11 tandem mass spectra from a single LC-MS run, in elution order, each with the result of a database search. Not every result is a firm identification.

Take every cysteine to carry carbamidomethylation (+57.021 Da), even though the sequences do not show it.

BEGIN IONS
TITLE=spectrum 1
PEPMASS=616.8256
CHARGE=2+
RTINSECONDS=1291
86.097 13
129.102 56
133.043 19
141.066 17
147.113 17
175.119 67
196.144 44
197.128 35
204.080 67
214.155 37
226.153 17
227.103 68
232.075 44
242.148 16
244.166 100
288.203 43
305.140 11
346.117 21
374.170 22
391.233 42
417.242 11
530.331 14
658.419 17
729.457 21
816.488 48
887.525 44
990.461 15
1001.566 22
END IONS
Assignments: 86.097: immonium L/I | 133.043: a1 | 175.119: y1 | 204.080: a2 | 232.075: b2 | 288.203: y2 | 346.117: b3 | 530.331: y4 | 658.419: y5 | 729.457: y6 | 816.488: y7 | 887.525: y8 | 1001.566: y9
Call: CANASAKVE(me)LR
ID confidence: weak
Other contenders: CANASAK(me)VELR [very weak]
The site of the modification is ambiguous.

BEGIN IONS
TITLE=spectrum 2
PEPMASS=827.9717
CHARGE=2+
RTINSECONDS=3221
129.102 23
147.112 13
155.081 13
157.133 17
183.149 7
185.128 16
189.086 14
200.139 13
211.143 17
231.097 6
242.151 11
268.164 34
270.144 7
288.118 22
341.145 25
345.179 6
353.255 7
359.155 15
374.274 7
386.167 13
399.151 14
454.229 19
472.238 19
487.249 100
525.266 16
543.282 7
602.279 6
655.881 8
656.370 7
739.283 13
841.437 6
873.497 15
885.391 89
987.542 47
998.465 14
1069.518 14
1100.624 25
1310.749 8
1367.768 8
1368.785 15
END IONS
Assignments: 129.102: y1-H2O | 147.112: y1 | 189.086: b2 | 268.164: int GPL | 270.144: b3-H2O | 345.179: b4 | 374.274: y3 | 655.881: y12^2+ | 873.497: y8 | 987.542: y9 | 1100.624: y10 | 1310.749: y12 | 1367.768: y13
Call: STVGPLINADAIT(fo)KVK
ID confidence: moderate

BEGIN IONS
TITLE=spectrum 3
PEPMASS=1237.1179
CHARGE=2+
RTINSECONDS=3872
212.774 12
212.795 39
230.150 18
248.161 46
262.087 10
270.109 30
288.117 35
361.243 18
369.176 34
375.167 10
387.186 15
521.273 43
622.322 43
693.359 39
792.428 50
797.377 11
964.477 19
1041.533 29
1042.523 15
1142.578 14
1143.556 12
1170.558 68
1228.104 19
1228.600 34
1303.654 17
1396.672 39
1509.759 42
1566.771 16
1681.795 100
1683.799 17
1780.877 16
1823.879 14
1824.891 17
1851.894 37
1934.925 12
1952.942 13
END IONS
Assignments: 270.109: b3-H2O | 288.117: b3 | 369.176: b4-H2O | 387.186: b4 | 797.377: b8-NH3 | 1041.533: b10 | 1142.578: a11 | 1170.558: b11 | 1396.672: b13 | 1509.759: b14 | 1566.771: b15 | 1681.795: b16 | 1780.877: b17 | 1824.891: y17-H2O | 1851.894: b18
Call: GETVIENAAREPEIGDVALCLSK as its M+2 isotope
ID confidence: strong
Modifications: only the fixed ones
Calculated monoisotopic mass: 2470.2374 Da
Backbone bonds with an ion: 10 of 22

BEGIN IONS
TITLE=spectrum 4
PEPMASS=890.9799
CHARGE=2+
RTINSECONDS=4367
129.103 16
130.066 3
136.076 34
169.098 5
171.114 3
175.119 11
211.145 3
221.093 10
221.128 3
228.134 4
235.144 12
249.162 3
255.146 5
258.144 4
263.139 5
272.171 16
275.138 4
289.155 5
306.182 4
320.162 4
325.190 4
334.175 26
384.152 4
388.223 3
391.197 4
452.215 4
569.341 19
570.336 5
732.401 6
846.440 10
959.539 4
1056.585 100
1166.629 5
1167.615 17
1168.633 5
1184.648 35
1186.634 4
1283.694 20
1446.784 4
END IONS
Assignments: 136.076: immonium Y | 171.114: int GI | 175.119: y1 | 211.145: int PI | 221.093: b2 | 228.134: int VQ | 235.144: int YV-CO | 255.146: y2-NH3 | 263.139: int YV | 272.171: y2 | 306.182: a3 | 325.190: int VQP | 334.175: b3 | 391.197: int YVQ | 569.341: y5 | 732.401: y6 | 846.440: y7 | 959.539: y8 | 1056.585: y9 | 1166.629: y10-H2O | 1167.615: y10-NH3 | 1184.648: y10 | 1283.694: y11 | 1446.784: y12
Call: YGIYVQPINYPTVPR as its M+1 isotope
ID confidence: very strong
Modifications: none
Calculated monoisotopic mass: 1778.9356 Da
Backbone bonds with an ion: 11 of 14

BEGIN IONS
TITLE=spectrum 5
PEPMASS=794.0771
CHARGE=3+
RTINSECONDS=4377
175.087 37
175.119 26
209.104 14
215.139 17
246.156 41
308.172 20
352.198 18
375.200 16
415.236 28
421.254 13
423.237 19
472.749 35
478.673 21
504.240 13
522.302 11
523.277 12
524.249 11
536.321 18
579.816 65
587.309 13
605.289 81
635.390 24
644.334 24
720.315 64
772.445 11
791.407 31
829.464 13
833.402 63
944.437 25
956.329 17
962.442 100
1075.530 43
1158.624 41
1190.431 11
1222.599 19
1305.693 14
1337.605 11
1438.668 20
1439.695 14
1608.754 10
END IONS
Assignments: 175.119: y1 | 209.104: int HA | 215.139: b2 | 246.156: y2 | 308.172: int HGI | 352.198: b3 | 375.200: y3 | 415.236: b8^2+ | 421.254: int HALV | 423.237: b4 | 504.240: y4 | 522.302: b10^2+ | 536.321: b5 | 579.816: b11^2+ | 605.289: y5 | 635.390: b6 | 772.445: b7 | 829.464: b8 | 833.402: y7 | 944.437: y8-H2O | 962.442: y8 | 1075.530: y9 | 1158.624: b11 | 1222.599: y10 | 1305.693: b12 | 1337.605: y11 | 1438.668: y12
Call: LTHALVHGITDFIEVD(me)TEEAR
ID confidence: very weak
Other contenders: LTHALVHGITDFIE(me)VDTEEAR [very weak]
The site of the modification is ambiguous.

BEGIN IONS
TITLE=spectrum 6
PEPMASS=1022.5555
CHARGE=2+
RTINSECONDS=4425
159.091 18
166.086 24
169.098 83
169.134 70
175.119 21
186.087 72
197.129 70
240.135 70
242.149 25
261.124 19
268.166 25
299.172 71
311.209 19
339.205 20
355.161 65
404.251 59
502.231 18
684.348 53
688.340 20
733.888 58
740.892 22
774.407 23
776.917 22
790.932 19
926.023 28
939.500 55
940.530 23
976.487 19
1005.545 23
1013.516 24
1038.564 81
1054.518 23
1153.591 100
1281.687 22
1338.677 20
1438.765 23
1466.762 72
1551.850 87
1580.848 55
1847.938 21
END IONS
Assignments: 166.086: y1 | 169.098: int PA | 169.134: a2 | 186.087: int GQ | 197.129: b2 | 240.135: int PAA | 242.149: int QI | 268.166: b3 | 299.172: int GQI | 311.209: a4 | 339.205: b4 | 355.161: int PAAD | 733.888: b14^2+ | 939.500: b18^2+ | 1005.545: y9 | 1038.564: b10 | 1153.591: b11 | 1281.687: b12 | 1438.765: a14 | 1466.762: b14
Call: VPAADSIRLDDKGQIQGLF as its M+1 isotope
ID confidence: very strong
Modifications: none
Calculated monoisotopic mass: 2042.0797 Da
Backbone bonds with an ion: 8 of 18

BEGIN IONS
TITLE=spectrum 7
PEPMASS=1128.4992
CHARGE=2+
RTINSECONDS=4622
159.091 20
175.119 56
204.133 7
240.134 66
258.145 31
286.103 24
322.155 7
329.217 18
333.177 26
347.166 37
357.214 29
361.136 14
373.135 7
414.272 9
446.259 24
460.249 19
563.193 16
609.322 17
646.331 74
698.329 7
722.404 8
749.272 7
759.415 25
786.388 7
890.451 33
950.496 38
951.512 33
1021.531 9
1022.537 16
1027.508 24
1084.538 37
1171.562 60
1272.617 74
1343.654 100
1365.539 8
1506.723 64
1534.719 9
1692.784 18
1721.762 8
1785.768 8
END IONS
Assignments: 159.091: immonium W | 175.119: y1 | 286.103: b3-H2O | 347.166: y3 | 361.136: int TSGD | 373.135: b4-H2O | 460.249: y4 | 563.193: b6 | 646.331: y5 | 749.272: b7 | 759.415: y6 | 890.451: y7 | 1027.508: y8 | 1084.538: y9 | 1171.562: y10 | 1272.617: y11 | 1343.654: y12 | 1365.539: b13 | 1506.723: y13 | 1692.784: y14
Call: DSTSGDWYATSGHMIWIGDR as its M+1 isotope
ID confidence: very strong
Modifications: none
Calculated monoisotopic mass: 2253.9749 Da
Backbone bonds with an ion: 13 of 19

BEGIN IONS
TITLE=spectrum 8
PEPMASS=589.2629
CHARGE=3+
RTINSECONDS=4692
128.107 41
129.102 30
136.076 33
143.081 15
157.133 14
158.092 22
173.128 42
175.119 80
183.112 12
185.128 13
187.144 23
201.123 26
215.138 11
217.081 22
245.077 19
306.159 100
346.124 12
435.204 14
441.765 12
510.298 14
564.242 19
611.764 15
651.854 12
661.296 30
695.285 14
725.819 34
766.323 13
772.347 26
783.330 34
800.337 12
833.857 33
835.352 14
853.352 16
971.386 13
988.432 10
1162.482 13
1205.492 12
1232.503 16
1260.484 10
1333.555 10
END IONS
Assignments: no ion series assigned
Call: not identified

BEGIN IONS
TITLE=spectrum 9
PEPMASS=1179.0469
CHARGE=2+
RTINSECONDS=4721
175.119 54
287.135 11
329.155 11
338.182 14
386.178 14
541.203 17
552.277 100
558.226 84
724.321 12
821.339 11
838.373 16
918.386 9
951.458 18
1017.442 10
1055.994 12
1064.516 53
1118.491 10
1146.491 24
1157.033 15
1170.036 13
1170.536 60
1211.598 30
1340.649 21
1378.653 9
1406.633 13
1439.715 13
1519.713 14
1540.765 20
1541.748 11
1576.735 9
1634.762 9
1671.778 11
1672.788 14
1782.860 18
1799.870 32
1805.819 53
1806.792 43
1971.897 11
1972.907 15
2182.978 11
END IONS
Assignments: no ion series assigned
Call: no peptide assigned

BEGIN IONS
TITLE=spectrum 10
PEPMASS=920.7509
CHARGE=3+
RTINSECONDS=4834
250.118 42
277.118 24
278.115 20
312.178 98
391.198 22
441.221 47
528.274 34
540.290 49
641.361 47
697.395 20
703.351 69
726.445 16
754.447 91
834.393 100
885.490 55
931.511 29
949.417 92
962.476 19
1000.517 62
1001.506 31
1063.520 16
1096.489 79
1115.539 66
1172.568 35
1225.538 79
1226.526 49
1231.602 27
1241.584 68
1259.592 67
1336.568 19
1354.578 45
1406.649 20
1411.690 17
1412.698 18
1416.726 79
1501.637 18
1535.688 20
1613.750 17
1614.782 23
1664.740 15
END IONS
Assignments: 312.178: y2 | 441.221: y3 | 528.274: b4 | 540.290: y4 | 641.361: b5 | 754.447: b6 | 885.490: b7 | 1000.517: b8
Call: ERIELLMDEGSFEEFDMFVEHR as its M+2 isotope
ID confidence: strong
Modifications: none
Calculated monoisotopic mass: 2757.2415 Da
Backbone bonds with an ion: 8 of 21

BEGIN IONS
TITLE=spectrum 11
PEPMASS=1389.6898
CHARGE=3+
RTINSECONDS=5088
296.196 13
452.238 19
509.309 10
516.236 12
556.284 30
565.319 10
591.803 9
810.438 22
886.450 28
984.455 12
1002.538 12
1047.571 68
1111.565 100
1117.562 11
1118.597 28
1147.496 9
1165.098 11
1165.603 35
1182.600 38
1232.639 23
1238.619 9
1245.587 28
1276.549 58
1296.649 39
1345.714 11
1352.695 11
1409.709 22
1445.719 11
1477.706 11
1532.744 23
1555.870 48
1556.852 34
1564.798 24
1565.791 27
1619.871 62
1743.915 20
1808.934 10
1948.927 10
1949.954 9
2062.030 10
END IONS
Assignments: 296.196: b3-H2O | 452.238: y4-CH4SO | 509.309: int PILNA | 516.236: y4 | 556.284: y10^2+ | 565.319: y5-CH4SO | 591.803: y11^2+ | 810.438: y15^2+ | 886.450: y8 | 1047.571: y10-CH4SO | 1111.565: y10 | 1118.597: y11-CH4SO | 1182.600: y11 | 1232.639: y12-CH4SO | 1296.649: y12 | 1409.709: y13 | 1555.870: y15-CH4SO | 1619.871: y15
Call: LSIEDMQGGTFTISNGGVYGSLMSTPILNAPQSGILGM(ox)HR as its M+1 isotope
ID confidence: weak
Other contenders: LSIEDMQGGTFTISN(deam)GGVYGSLMSTPILNAPQSGILGM(ox)HR [very weak]; LSIEDMQGGTFTISNGGVYGSLMSTPILNAPQSGILGMH(ox)R as its M+1 isotope [very weak]

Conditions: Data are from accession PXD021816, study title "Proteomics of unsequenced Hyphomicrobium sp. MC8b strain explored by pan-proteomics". Sample: Hyphomicrobium sp. MC8b. Recorded for this sample: strain: MC8b; material: cells; medium: mineral minimal medium; time: exponential phase; genome: PRJEB40967. Protease for the digest: trypsin. The instrument in this experiment was Q Exactive HF.